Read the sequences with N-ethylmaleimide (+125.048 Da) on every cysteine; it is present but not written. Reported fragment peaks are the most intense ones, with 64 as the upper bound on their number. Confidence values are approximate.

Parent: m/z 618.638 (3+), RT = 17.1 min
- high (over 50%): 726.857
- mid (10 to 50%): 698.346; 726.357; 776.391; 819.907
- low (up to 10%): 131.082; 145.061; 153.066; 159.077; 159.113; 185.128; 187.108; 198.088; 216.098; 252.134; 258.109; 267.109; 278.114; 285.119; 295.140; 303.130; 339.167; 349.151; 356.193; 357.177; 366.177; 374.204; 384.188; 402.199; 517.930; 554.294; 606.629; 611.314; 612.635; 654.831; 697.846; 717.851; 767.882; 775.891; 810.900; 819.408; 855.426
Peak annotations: 726.857: y14++, 776.391: y15++, 819.907: y16++, 698.346: y13++, 198.088: b3-H2O, 654.831: y12++, 285.119: b4-H2O, 855.426: y17++, 384.188: b5-H2O, 717.851: y14-H2O++, 159.113: int SV-CO, 145.061: b2, 303.130: b4, 810.900: y16-H2O++, 611.314: y11++, 612.635: precursor-H2O+++, 159.077: int SA, 402.199: b5, 185.128: y1, 374.204: a5, 216.098: b3, 767.882: y15-NH3++, 554.294: y10++, 187.108: int SV, 131.082: int SA-CO
Assignment: GSASVGSSNANTSNTPAR(+10)R(+10)
Conf.: high
Chemical formula: C58[13C]12H120N20[15N]8O30 | Share of listed intensity explained: 85% | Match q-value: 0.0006 | Neutral mass: 1852.892 Da | Order not fixed by the main ion series: G1-S2, A10-R18

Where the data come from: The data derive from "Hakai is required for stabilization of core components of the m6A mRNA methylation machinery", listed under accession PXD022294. Taxon: Drosophila melanogaster. Recorded for this sample: strain: S2R+; material: cells; silac mix: Hakai knockdown (heavy) vs lacZ control knockdown (light), forward. Peptides were generated by digestion with trypsin. Precursors were fragmented using HCD; instrument: Q Exactive Plus.